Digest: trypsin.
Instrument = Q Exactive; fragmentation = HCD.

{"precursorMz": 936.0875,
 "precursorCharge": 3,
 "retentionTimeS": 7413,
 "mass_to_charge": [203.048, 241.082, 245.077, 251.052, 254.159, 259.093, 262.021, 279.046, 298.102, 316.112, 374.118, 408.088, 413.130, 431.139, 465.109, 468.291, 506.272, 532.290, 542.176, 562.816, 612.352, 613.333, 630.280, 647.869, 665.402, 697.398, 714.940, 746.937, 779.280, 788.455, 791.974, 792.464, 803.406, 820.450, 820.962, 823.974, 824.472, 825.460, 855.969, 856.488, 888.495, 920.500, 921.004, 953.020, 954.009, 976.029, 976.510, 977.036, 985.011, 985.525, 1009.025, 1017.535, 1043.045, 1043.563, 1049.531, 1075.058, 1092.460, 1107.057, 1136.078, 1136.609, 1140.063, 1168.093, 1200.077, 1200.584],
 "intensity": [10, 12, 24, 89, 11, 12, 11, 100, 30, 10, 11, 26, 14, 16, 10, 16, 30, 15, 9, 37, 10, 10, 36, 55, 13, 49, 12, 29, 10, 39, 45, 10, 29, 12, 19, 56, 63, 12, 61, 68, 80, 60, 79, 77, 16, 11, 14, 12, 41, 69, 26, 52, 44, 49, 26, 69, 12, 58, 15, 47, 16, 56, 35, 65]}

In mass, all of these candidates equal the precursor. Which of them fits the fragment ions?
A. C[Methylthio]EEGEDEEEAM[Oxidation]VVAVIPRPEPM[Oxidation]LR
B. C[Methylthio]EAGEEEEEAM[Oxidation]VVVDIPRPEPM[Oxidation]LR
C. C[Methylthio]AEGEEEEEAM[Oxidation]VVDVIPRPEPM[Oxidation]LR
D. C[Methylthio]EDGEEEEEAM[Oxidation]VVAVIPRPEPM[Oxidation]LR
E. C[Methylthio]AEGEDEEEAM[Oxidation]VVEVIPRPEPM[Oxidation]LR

A
Matched b and y fragment ions: 17 for A, 5 for B, 5 for C, 13 for D and 5 for E.

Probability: 99%
Fragment annotation:
a_2	251.052
b_2	279.046
internal EEG-H2O	298.102
internal EEG	316.112
internal EDE	374.118
b_3	408.088
internal EGED	431.139
b_4	465.109
y_4-CH4SO	468.291
y_8^2	506.272
y_4	532.290
y_9^2	562.816
y_10^2	612.352
y_11^2	647.869
y_12-CH4SO^2	665.402
y_12^2	697.398
y_13-CH4SO^2	714.940
y_13^2	746.937
y_14-CH4SO^2	788.455
y_14^2	820.450
y_15-CH4SO^2	823.974
y_15-CH4SO^2 isotope	824.472
y_15^2	855.969
y_16-CH4SO^2	888.495
y_16^2	920.500
y_16^2 isotope	921.004
y_17-CH4SO^2	953.020
y_17-NH3^2	976.510
y_17^2	985.011
y_18-CH4SO^2	1017.535
y_18^2	1049.531
y_19^2	1107.057
y_21^2	1200.077
y_21^2 isotope	1200.584